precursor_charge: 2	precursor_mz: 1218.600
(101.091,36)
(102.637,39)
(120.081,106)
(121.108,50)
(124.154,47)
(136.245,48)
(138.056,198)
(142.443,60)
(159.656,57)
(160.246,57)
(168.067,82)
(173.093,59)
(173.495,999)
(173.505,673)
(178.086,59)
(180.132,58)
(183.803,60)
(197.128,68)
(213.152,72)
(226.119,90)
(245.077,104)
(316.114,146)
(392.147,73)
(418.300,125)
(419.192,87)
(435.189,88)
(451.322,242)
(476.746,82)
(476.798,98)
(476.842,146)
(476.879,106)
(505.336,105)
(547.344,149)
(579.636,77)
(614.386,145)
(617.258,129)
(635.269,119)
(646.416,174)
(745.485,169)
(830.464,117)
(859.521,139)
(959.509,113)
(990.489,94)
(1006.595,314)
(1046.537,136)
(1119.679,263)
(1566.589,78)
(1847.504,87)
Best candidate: TAFDEAIAELDTLSEESYK[+304.2071]
Certainty: high, 90%
Calculated monoisotopic mass: 2435.1916 Da
Explained intensity: 19%
Bonds covered: 8 of 18
Precursor neutral mass: 2435.185 Da
Residues whose order the peaks leave open: T1-A2, F3-D4, E5-A6, I7-L13, E16-S17
Peak labels:
(101.091,36) ?
(102.637,39) ?
(120.081,106) F immonium
(121.108,50) ?
(124.154,47) ?
(136.245,48) ?
(138.056,198) ?
(142.443,60) ?
(159.656,57) ?
(160.246,57) ?
(168.067,82) ?
(173.093,59) b2
(173.495,999) ?
(173.505,673) ?
(178.086,59) ?
(180.132,58) ?
(183.803,60) ?
(197.128,68) ?
(213.152,72) ?
(226.119,90) ?
(245.077,104) ?
(316.114,146) ?
(392.147,73) ?
(418.300,125) ?
(419.192,87) ?
(435.189,88) b4
(451.322,242) y1
(476.746,82) ?
(476.798,98) ?
(476.842,146) ?
(476.879,106) ?
(505.336,105) ?
(547.344,149) ?
(579.636,77) ?
(614.386,145) y2
(617.258,129) b6-H2O
(635.269,119) b6
(646.416,174) ?
(745.485,169) ?
(830.464,117) y4
(859.521,139) ?
(959.509,113) y5
(990.489,94) ?
(1006.595,314) ?
(1046.537,136) y6
(1119.679,263) ?
(1566.589,78) ?
(1847.504,87) ?

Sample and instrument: The biological source of the sample is Mus musculus. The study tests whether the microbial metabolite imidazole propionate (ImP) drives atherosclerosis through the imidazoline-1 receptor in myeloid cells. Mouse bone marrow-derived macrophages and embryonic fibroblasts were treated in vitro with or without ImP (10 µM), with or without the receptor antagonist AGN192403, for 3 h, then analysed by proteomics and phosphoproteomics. Protein cleavage by trypsin. Instrument = Orbitrap Fusion; fragmentation = HCD.